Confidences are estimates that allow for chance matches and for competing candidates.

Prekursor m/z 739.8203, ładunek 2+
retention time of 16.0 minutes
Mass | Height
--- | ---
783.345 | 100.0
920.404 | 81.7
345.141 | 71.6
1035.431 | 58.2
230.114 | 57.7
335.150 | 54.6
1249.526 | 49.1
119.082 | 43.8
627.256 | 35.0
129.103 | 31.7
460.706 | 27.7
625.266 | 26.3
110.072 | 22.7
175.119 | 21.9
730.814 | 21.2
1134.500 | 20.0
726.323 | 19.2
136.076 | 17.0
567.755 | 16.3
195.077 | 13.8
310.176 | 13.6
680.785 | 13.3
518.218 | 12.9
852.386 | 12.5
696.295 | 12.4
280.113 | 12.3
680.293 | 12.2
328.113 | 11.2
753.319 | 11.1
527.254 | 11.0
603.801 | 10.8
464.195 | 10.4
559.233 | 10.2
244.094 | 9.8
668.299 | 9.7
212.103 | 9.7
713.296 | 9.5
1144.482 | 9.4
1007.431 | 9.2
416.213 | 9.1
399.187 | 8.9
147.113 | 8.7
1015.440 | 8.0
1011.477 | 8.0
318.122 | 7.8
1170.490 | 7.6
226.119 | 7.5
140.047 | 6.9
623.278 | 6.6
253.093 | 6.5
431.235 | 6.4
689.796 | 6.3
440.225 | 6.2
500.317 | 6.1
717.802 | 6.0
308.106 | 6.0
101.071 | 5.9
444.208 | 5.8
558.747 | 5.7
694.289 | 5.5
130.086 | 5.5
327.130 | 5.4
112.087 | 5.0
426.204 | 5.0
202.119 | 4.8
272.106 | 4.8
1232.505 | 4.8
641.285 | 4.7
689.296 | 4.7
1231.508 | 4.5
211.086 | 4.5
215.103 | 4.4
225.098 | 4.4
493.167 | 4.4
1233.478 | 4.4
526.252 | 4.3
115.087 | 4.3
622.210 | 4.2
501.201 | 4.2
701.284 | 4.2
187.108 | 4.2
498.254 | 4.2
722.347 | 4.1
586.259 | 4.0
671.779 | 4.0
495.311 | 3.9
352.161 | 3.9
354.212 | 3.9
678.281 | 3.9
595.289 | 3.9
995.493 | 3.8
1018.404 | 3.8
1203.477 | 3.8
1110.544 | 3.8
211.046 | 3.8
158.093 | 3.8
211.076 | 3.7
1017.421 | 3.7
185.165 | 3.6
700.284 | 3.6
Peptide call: TQDVDHGVYEC(+57.02)R (0.99)
Modified residues: carbamidomethylation on C11
Chemical formula: C60H91N19O23S
Monoisotopic mass: 1477.6256 Da
Precursor mass error: +0.3 ppm
Cleavages seen: 11 of 11
Protein: Hemicentin-1-like (LOC116303034, A0A6P8IMS7)
Residues: 57-68
Measured neutral mass: 1477.626 Da
Labelled peaks: 101.071: Q immonium | 110.072: H immonium | 112.087: R-NH3 immonium | 136.076: Y immonium | 158.093: y1-NH3 | 175.119: y1 | 187.108: internal-DV-CO | 202.119: a2 | 212.103: b2-H2O | 215.103: internal-DV | 225.098: internal-DH-CO | 230.114: b2 | 244.094: internal-QD | 253.093: internal-DH | 318.122: y2-NH3 | 327.130: b3-H2O | 328.113: b3-NH3 | 335.150: y2 | 345.141: b3 | 352.161: internal-VDH | 416.213: a4 | 444.208: b4 | 460.706: y7^2 | 464.195: y3 | 518.218: y8^2 | 558.747: y9-H2O^2 | 559.233: b5 | 567.755: y9^2 | 625.266: y10^2 | 627.256: y4 | 668.299: a6 | 678.281: b6-H2O | 680.293: y11-H2O^2 | 680.785: y11-NH3^2 | 689.296: y11^2 | 689.796: y11^2 M+1 | 696.295: b6 | 726.323: y5 | 730.814: precursor-H2O^2 | 753.319: b7 | 783.345: y6 | 852.386: b8 | 920.404: y7 | 1015.440: b9 | 1017.421: y8-H2O | 1018.404: y8-NH3 | 1035.431: y8 | 1134.500: y9 | 1144.482: b10 | 1231.508: y10-H2O | 1232.505: y10-NH3 | 1249.526: y10

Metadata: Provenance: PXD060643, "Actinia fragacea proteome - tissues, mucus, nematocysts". In terms of species, the sample is from Actinia fragacea. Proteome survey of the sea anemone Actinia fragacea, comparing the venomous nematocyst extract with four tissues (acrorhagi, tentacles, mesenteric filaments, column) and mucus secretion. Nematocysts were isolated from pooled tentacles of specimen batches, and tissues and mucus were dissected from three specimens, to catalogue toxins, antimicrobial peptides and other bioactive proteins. The proteins had been digested by trypsin. Instrument = Q Exactive HF; fragmentation = HCD.